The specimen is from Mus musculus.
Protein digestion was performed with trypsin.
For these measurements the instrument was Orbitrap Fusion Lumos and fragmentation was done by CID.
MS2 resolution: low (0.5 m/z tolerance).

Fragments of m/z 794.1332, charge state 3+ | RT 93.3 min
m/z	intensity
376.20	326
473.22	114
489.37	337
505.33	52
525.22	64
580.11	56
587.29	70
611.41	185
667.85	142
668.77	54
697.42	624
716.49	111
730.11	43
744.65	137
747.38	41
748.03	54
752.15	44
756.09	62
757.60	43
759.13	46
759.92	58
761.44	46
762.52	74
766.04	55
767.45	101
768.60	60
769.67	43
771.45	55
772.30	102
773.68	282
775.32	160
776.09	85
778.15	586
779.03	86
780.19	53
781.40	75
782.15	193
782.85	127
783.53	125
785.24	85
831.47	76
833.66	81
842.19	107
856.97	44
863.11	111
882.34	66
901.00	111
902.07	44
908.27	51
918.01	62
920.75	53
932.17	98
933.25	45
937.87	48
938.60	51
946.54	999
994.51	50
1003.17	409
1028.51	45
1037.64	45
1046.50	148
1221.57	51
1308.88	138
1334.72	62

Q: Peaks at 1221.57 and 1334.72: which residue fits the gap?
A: The two peaks differ by 113.15; this matches leucine or isoleucine (L/I), residue mass 113.08.

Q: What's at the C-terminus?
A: Residue: lysine (K).

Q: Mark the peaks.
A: y1 376.20, y2 489.37, y4 716.49, y5 831.47, y7 1046.50, y11^2 730.11, y14^2 842.19, b5 697.42, b11 1221.57, b11^2 611.41, b12 1334.72, b12^2 667.85, b14^2 775.32, b17^2 946.54, b18^2 1003.17, y7-H2O 1028.51

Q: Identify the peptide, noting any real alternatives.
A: (+229.16)-ASPLVPGAGEIINTDNIIK(+229.16) (0.99)

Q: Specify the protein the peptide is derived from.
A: ATP-binding cassette sub-family D member 3 (Abcd3, P55096), residues 423 to 441.

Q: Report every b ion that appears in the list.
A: b5, b11, b12, b14, b17 and b18.